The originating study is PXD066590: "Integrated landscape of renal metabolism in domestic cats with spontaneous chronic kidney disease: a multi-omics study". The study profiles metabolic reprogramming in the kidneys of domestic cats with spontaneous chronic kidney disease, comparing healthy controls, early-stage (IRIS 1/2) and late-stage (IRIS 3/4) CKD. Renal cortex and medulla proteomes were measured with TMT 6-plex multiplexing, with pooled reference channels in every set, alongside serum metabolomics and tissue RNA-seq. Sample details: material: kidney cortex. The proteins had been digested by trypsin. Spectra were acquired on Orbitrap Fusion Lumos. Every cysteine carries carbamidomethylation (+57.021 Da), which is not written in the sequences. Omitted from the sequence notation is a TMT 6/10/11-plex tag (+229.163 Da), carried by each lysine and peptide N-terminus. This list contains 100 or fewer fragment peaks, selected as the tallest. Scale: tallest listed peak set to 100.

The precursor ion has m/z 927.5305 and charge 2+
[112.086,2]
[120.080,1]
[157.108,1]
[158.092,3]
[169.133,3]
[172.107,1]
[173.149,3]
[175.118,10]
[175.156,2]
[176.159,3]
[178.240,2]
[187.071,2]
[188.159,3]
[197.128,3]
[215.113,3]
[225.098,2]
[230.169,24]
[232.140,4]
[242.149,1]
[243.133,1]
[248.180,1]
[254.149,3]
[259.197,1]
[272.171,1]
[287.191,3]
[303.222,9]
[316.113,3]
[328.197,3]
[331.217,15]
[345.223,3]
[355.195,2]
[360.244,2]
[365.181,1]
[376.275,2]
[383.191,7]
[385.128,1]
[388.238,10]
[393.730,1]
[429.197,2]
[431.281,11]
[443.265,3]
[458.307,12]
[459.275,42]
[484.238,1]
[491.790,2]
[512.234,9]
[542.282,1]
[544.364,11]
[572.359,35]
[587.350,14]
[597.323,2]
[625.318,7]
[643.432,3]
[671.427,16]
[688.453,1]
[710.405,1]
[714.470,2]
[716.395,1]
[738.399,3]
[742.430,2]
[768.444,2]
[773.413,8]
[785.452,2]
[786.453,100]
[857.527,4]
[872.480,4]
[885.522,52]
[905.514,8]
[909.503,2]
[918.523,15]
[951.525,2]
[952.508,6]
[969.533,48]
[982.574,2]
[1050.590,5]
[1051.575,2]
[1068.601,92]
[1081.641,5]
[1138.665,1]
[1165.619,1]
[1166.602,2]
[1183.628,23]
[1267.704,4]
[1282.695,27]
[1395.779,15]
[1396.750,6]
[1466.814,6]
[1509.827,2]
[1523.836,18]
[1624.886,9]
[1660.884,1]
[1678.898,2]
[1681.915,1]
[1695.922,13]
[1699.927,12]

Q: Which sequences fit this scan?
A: TGAIVDVPVGEELLGR [almost certain, 99%]

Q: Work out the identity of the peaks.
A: imm R-NH3 112.09; y1-H2O 157.11; y1-NH3 158.09; int(VP-CO) 169.13; y1 175.12; int(GE) 187.07; int(VP) 197.13; y2-NH3 215.11; tag ion 230.17; y2 232.14; int(GAI) 242.15; int(EL) 243.13; int(PVG) 254.15; a1 303.22; int(GEE) 316.11; y3-NH3 328.20; b1 331.22; y3 345.22; a2 360.24; int(PVGE) 383.19; b2 388.24; int(GEEL) 429.20; a3 431.28; y4 458.31; b3 459.28; int(PVGEE) 512.23; a4 544.36; b4 572.36; y5 587.35; int(PVGEEL) 625.32; a5 643.43; b5 671.43; y6 716.40; b6-H2O 768.44; y7 773.41; b6 786.45; a7 857.53; y8 872.48; b7 885.52; parent-H2O^2 918.52; y9-H2O 951.53; y9-NH3 952.51; y9 969.53; b8 982.57; y10-H2O 1050.59; y10-NH3 1051.58; y10 1068.60; b9 1081.64; b10 1138.67; y11-H2O 1165.62; y11-NH3 1166.60; y11 1183.63; b11 1267.70; y12 1282.70; y13 1395.78; b12 1396.75; y14 1466.81; b13 1509.83; y15 1523.84

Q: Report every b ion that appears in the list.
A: b1, b2, b3, b4, b5, b6, b7, b8, b9, b10, b11, b12 and b13.